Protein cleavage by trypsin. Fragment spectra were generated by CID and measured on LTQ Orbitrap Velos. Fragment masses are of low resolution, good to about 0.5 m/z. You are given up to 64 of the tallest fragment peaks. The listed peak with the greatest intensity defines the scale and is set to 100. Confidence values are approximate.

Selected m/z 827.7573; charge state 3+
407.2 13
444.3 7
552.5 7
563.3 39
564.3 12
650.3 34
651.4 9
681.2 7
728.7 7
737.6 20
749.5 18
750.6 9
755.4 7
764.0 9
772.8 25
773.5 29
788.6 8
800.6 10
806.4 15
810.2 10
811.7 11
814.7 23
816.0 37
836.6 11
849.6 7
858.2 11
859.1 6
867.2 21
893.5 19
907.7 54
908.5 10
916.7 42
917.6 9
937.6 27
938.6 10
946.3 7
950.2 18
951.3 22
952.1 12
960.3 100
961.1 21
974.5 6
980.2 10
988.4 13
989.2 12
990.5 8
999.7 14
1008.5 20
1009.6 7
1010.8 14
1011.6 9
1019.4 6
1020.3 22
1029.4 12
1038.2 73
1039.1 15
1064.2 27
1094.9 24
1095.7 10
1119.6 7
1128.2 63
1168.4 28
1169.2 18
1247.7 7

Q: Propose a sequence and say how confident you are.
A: DSKIPETM(ox)NAISGLATSVSGVLM(ox)K
ID confidence: 99%

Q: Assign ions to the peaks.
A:
960.3  b19^2
1038.2  b21^2
907.7  b18-H2O^2
916.7  b18^2
563.3  y5
650.3  y6
1168.4  b23^2
937.6  y9
772.8  b15^2
1094.9  b22^2
867.2  b17^2
737.6  b14^2
1008.5  y10
749.5  y7
407.2  y3
988.4  b20^2
564.3  y5 isotope
836.6  y8
858.2  b17-H2O^2
938.6  y9 isotope
651.4  y6 isotope
764.0  b15-H2O^2
750.6  y7 isotope
990.5  y10-H2O
1247.7  y13-H2O
1009.6  y10 isotope
444.3  b4
1019.4  y20^2

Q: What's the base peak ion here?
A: Ion b19^2 is the peak at m/z 960.3: the first 19 residues (DSKIPETMNAISGLATSVS), charge 2+.

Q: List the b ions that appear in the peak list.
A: b4, b14, b15, b17, b18, b19, b20, b21, b22 and b23.

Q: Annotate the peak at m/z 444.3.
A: For m/z 444.3, the assignment is b4: the first 4 residues (DSKI), charge 1+.